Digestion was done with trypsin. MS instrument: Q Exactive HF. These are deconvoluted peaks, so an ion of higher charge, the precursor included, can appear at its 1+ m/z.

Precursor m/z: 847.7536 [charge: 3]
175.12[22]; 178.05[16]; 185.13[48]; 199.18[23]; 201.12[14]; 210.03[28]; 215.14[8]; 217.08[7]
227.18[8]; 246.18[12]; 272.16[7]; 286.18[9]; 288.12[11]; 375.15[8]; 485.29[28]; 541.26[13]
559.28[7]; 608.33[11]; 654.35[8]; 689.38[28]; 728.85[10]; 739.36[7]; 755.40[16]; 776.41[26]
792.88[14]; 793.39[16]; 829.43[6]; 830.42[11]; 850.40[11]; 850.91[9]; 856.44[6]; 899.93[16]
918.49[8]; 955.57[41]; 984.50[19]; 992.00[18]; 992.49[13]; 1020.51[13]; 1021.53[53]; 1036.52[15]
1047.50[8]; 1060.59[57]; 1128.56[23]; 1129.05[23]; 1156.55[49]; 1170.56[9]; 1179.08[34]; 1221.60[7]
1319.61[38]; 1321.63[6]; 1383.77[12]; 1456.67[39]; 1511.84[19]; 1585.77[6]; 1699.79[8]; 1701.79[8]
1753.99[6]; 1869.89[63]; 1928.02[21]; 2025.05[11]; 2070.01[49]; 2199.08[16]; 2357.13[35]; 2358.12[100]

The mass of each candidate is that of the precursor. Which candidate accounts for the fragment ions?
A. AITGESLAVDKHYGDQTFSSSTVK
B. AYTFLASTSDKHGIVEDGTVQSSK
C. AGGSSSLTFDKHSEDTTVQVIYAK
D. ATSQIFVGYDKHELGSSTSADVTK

A, namely AITGESLAVDKHYGDQTFSSSTVK.

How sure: 99%
Peak assignments:
- 246.18: y2
- 608.33: y6
- 755.40: y7
- 856.44: y8
- 984.50: y9
- 1156.55: y11
- 1319.61: y12
- 1456.67: y13
- 728.85: y13^2
- 792.88: y14^2
- 1699.79: y15
- 850.40: y15^2
- 899.93: y16^2
- 1869.89: y17
- 992.00: y18^2
- 2070.01: y19
- 2199.08: y20
- 1128.56: y21^2
- 2357.13: y22
- 1179.08: y22^2
- 185.13: b2
- 286.18: b3
- 559.28: b6
- 1170.56: y22-17^2
- 541.26: b6-18
- 654.35: b7-18
- 201.12: SL internal
- 215.14: IT internal
- 217.08: ES internal
- 272.16: ITG internal
- 288.12: TGE internal
- 375.15: TGES internal
- 793.39: y14^2 iso1